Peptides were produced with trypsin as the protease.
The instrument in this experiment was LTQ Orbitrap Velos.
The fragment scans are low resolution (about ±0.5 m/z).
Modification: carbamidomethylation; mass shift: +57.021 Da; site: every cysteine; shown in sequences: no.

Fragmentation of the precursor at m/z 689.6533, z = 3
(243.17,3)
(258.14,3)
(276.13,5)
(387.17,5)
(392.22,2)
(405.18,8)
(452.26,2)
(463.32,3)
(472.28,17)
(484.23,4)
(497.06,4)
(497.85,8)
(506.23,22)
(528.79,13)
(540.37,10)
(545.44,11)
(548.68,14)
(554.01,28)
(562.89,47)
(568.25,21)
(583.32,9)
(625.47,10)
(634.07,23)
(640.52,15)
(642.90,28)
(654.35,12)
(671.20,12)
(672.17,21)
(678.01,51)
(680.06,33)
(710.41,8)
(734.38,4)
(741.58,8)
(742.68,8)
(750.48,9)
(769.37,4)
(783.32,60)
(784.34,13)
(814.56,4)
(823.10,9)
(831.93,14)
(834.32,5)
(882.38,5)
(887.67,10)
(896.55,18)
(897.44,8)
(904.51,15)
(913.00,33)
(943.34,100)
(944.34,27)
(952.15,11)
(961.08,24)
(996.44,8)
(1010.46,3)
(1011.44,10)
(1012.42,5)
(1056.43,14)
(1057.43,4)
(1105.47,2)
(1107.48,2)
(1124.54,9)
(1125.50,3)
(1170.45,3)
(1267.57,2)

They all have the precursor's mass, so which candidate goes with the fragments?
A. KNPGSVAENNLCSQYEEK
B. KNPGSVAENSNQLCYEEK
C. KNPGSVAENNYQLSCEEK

Choice A (KNPGSVAENNLCSQYEEK).

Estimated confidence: confident, 99%
Matched peaks: y7 943.34, y6 or b8 783.32, b11++ 562.89, y16++ 913.00, y10++ or b12++ 642.90, y7 isotope 944.34, b17++ or y17-H2O++ 961.08, b10++ 506.23, y4 568.25, b16++ 896.55, y7++ 472.28, b15++ 831.93, y8 1056.43, y8++ 528.79, b7 654.35, b10 1011.44, b14++ 750.48, b6 583.32, b11 1124.54, b15-H2O++ 823.10, b9 897.44, y3 405.18, y2 276.13, y3-H2O 387.17, b10 isotope 1012.42, y8 isotope 1057.43, b5 484.23, b2 243.17, y9 1170.45, b11 isotope 1125.50, y2-H2O 258.14, b11-NH3 1107.48